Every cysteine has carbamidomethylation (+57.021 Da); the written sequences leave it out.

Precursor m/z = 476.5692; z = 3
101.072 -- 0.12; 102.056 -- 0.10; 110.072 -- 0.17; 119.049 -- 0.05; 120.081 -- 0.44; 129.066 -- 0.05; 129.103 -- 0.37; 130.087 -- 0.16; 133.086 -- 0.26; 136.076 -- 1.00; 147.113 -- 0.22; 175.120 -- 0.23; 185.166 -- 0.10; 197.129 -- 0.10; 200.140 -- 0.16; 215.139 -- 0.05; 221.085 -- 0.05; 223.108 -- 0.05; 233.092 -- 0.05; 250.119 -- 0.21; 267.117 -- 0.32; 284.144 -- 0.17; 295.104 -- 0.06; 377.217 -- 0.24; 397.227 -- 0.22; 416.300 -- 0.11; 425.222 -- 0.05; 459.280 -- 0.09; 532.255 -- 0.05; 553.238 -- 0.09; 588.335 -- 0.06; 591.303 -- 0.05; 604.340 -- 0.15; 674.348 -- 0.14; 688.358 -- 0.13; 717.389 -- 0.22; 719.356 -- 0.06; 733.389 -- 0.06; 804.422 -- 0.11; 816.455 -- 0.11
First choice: FAGNYAAENLTTR
Estimated confidence: 0.99
PTMs: none | Formula: C62H94N18O21 | Calculated mass: 1426.6841 Da | Precursor error: +1.2 ppm | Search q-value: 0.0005 | Protein's organism: Helicobacter pylori | Residues whose order the peaks leave open: F1-Y5, N9-L10
Assigned peaks:
101.072 -- 0.12 unknown; 102.056 -- 0.10 imm(E); 110.072 -- 0.17 unknown; 119.049 -- 0.05 unknown; 120.081 -- 0.44 imm(F); 129.066 -- 0.05 unknown; 129.103 -- 0.37 unknown; 130.087 -- 0.16 unknown; 133.086 -- 0.26 unknown; 136.076 -- 1.00 imm(Y); 147.113 -- 0.22 unknown; 175.120 -- 0.23 y1; 185.166 -- 0.10 unknown; 197.129 -- 0.10 unknown; 200.140 -- 0.16 unknown; 215.139 -- 0.05 unknown; 221.085 -- 0.05 unknown; 223.108 -- 0.05 unknown; 233.092 -- 0.05 unknown; 250.119 -- 0.21 unknown; 267.117 -- 0.32 unknown; 284.144 -- 0.17 unknown; 295.104 -- 0.06 unknown; 377.217 -- 0.24 y3; 397.227 -- 0.22 unknown; 416.300 -- 0.11 unknown; 425.222 -- 0.05 unknown; 459.280 -- 0.09 unknown; 532.255 -- 0.05 unknown; 553.238 -- 0.09 b5; 588.335 -- 0.06 unknown; 591.303 -- 0.05 unknown; 604.340 -- 0.15 y5; 674.348 -- 0.14 unknown; 688.358 -- 0.13 unknown; 717.389 -- 0.22 unknown; 719.356 -- 0.06 unknown; 733.389 -- 0.06 y6; 804.422 -- 0.11 y7; 816.455 -- 0.11 unknown

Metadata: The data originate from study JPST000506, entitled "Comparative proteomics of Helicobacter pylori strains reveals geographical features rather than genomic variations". Experimental condition: organism: Helicobacter pylori. Proteins were cut into peptides with trypsin.